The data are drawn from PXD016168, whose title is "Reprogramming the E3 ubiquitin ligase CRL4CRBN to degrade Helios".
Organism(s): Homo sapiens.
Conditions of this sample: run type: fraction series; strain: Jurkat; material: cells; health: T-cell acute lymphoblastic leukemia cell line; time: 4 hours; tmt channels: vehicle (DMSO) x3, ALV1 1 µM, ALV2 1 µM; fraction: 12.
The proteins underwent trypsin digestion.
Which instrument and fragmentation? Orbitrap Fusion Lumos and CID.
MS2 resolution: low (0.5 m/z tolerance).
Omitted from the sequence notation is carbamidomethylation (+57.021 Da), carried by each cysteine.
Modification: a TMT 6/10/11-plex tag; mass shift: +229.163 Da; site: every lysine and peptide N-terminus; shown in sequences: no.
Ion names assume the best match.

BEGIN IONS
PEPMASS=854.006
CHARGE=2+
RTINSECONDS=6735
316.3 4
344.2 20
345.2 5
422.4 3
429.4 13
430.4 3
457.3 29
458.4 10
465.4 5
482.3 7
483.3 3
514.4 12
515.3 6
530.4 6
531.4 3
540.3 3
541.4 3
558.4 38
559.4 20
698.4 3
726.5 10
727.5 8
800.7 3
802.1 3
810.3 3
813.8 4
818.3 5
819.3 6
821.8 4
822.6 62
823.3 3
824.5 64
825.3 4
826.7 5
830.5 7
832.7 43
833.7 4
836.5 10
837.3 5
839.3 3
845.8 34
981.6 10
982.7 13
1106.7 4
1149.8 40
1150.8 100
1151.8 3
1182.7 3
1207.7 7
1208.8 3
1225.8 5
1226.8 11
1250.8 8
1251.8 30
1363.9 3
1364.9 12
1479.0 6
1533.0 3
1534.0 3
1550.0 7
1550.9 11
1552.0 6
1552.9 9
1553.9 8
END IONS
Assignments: 482.3 is y4+; 981.6 is y9+; 1149.8 is y11+ +PA; 1250.8 is y12+ +T; 1363.9 is y13+ +L; 344.2 is b1+ +N; 457.3 is b2+ +L; 558.4 is b3+ +T; 726.5 is b5+ +PA; 1225.8 is b10+; 1533.0 is b13+ +PPL; 465.4 is y4-NH3+; 540.3 is b3-H2O+; 541.4 is b3-NH3+; 1106.7 is b9-H2O+; 1207.7 is b10-H2O+; 316.3 is a1+; 429.4 is a2+; 530.4 is a3+; 698.4 is a5+; 458.4 is b2+ iso1; 483.3 is y4+ iso1; 1534.0 is b13+ iso1
Likeliest peptide: NLTPAPLTSTPPLR, 0.99
Elemental formula: C74[13C]4H132N19[15N]O22
Calculated mass: 1705.9930 Da
Share of listed intensity explained: 30%
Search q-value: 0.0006
Source protein: Isoform 3 of Ninein (NIN, Q8N4C6-10)
Position in protein: 2102-2115
Taxon: Homo sapiens
Order not shown by the fragments: P4-A5, P6-T10, P11-L13